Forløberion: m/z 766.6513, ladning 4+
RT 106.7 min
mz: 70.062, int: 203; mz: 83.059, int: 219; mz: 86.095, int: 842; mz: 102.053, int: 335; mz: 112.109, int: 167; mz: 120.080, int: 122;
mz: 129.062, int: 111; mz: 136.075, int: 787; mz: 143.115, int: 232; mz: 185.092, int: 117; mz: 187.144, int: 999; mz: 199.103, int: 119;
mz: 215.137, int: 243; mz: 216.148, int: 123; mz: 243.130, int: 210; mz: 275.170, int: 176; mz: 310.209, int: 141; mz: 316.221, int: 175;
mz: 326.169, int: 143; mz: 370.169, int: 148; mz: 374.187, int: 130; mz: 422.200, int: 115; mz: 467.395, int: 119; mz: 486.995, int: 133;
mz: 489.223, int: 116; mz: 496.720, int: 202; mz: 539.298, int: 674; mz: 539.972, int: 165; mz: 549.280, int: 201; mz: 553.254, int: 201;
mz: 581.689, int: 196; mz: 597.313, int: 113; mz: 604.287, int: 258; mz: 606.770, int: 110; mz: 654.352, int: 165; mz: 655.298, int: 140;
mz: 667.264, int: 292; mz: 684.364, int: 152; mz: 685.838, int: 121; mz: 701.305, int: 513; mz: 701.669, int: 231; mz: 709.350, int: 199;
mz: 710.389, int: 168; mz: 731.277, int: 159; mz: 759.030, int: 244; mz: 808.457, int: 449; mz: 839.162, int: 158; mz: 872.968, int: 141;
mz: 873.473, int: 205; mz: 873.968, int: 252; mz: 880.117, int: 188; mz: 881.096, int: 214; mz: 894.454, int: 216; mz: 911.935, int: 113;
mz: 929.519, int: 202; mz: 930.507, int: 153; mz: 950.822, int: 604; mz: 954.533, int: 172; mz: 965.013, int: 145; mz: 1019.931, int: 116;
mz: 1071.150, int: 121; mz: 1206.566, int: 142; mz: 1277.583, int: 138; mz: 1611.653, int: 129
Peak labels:
a2 187.144
immonium L/I 86.095
immonium Y 136.075
y14 3+ 539.298
y14 2+ 808.457
immonium E 102.053
y15 2+ 2nd isotope 873.968
b2 215.137
y15 2+ isotope 873.473
immonium P 70.062
y16 2+ 929.519
y4 549.280
y2 275.170
y12 2+ 710.389
internal LPD 326.169
b11 1206.566
internal PVI 310.209
y15 2+ 872.968
Proposed sequence: TLPDLPYDYGALEPVISAEIMLLHHQK
Assignment confidence: 80%

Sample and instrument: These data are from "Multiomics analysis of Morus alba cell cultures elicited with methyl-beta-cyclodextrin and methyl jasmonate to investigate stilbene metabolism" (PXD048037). Derived from Morus alba. The sample: material: suspension culture cells; extract: total protein, phenol extraction, tryptic digest. The proteins were cleaved with trypsin. Spectra were acquired by CID fragmentation; the instrument was 6550 iFunnel Q-TOF LC/MS.